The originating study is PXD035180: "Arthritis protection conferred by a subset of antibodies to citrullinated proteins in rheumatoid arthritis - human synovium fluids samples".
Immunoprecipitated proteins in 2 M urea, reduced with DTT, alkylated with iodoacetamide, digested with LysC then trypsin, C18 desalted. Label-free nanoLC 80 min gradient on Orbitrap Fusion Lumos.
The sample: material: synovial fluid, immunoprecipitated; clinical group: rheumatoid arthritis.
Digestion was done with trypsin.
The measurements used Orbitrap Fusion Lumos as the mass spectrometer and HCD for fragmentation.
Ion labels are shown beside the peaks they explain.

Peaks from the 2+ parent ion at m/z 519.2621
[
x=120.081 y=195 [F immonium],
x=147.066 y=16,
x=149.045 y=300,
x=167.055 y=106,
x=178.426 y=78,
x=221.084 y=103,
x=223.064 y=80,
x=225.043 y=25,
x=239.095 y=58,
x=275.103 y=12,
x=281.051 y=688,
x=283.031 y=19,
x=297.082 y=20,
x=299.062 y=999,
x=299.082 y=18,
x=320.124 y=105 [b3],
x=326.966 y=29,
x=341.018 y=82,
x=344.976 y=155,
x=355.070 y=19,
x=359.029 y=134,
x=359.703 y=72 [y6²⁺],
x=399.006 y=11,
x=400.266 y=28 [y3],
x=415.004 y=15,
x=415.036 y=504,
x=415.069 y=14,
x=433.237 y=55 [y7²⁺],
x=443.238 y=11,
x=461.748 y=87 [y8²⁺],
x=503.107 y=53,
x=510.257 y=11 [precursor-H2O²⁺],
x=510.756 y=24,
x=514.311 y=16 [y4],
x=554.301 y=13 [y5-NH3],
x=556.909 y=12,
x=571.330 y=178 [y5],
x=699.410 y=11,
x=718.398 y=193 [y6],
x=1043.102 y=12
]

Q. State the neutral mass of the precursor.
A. The calculation (m/z − 1.00728) × 2 returns 1036.510 Da.

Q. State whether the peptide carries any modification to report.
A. Negative.

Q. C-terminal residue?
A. Lysine [K].

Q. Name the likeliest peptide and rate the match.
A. DGFFGNPRK
Certainty: secure, 99%